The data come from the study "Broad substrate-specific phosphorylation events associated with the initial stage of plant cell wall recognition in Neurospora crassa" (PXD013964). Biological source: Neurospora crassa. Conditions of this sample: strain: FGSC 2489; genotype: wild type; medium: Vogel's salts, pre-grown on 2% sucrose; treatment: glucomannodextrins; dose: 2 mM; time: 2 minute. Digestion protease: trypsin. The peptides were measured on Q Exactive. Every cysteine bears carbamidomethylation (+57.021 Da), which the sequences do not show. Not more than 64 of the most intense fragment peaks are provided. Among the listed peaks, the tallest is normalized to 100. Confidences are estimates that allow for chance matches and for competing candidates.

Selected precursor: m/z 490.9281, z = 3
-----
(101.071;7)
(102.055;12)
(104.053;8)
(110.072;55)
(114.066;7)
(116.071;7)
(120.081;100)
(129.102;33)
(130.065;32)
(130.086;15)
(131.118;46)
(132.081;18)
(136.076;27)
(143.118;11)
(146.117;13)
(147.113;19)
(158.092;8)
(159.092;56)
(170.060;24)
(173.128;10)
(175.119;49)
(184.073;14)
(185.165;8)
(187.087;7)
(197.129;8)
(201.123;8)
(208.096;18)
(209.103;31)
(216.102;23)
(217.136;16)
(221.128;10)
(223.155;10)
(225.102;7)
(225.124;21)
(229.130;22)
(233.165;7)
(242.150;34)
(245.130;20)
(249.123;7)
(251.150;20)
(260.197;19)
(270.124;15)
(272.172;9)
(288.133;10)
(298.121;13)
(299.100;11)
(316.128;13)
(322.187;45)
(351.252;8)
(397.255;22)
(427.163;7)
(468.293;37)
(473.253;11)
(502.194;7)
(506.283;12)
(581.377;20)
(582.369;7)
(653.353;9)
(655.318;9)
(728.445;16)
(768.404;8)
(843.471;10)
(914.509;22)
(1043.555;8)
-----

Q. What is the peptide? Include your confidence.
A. LQWEADFLAHLK
Confidence in the match: confident

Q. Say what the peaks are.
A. 101.07 immonium Q, 102.06 immonium E, 110.07 immonium H, 120.08 immonium F, 129.10 y(1)-H2O, 130.09 y(1)-NH3, 147.11 y(1), 159.09 immonium W, 225.12 b(2)-NH3, 242.15 b(2), 260.20 y(2), 322.19 LAH internal, 397.26 y(3), 468.29 y(4), 502.19 WEAD internal, 581.38 y(5), 728.45 y(6), 843.47 y(7), 914.51 y(8), 1043.56 y(9)

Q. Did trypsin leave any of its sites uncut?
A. Zero.

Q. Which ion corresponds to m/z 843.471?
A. The peak at m/z 843.471 is y(7): the last 7 residues (DFLAHLK), charge 1+.